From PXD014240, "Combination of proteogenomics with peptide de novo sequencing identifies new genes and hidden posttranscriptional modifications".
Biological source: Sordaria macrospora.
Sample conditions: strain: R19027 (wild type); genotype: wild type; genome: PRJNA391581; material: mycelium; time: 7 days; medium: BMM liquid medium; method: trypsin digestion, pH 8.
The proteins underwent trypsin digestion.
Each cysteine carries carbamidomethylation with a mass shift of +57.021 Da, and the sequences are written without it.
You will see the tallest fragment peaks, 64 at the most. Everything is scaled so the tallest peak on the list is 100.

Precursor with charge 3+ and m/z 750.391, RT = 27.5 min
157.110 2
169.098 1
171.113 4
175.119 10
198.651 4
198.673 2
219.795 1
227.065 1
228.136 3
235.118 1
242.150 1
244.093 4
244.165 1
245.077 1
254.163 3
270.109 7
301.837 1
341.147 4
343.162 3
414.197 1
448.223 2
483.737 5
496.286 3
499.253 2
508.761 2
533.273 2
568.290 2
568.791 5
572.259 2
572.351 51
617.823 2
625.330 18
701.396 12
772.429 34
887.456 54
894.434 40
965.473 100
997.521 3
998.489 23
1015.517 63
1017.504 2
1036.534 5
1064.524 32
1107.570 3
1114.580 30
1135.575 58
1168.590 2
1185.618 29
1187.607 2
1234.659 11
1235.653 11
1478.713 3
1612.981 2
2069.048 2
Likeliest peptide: RPIEEPGDAVAVQDAEPATKR (prob. 0.99)
Modified residues: none | Chemical formula: C95H157N29O34 | Monoisotopic mass: 2248.1448 Da | Cleavages seen: 13 of 20 | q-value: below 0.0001 | Protein match: tRNA-dihydrouridine(47) synthase [NAD(P)(+)] (SMACR_05742, A0A8S8ZJN4) | Protein positions: 9-29 | Precursor neutral mass: 2248.151 Da | Residues the ladder does not order: R1-P2, I3-E4, P6-D8, P17-K20
Ion assignments:
157.110 2 y1-H2O
169.098 1 int. PA
171.113 4 int. AV
175.119 10 y1
198.651 4 n/a
198.673 2 n/a
219.795 1 n/a
227.065 1 n/a
228.136 3 int. VQ
235.118 1 n/a
242.150 1 int. AVA
244.093 4 int. QD
244.165 1 n/a
245.077 1 n/a
254.163 3 b2
270.109 7 int. PGD
301.837 1 n/a
341.147 4 int. PGDA
343.162 3 int. VQD
414.197 1 int. AVQD
448.223 2 n/a
483.737 5 n/a
496.286 3 b4
499.253 2 y9-H2O 2+
508.761 2 n/a
533.273 2 n/a
568.290 2 b11 2+
568.791 5 n/a
572.259 2 n/a
572.351 51 y5
617.823 2 b12 2+
625.330 18 b5
701.396 12 y6
772.429 34 y7
887.456 54 y8
894.434 40 b8
965.473 100 b9
997.521 3 y9-H2O
998.489 23 y19 2+
1015.517 63 y9
1017.504 2 n/a
1036.534 5 n/a
1064.524 32 b10
1107.570 3 n/a
1114.580 30 y10
1135.575 58 b11
1168.590 2 y11-NH3
1185.618 29 y11
1187.607 2 n/a
1234.659 11 b12
1235.653 11 b12 isotope
1478.713 3 n/a
1612.981 2 n/a
2069.048 2 n/a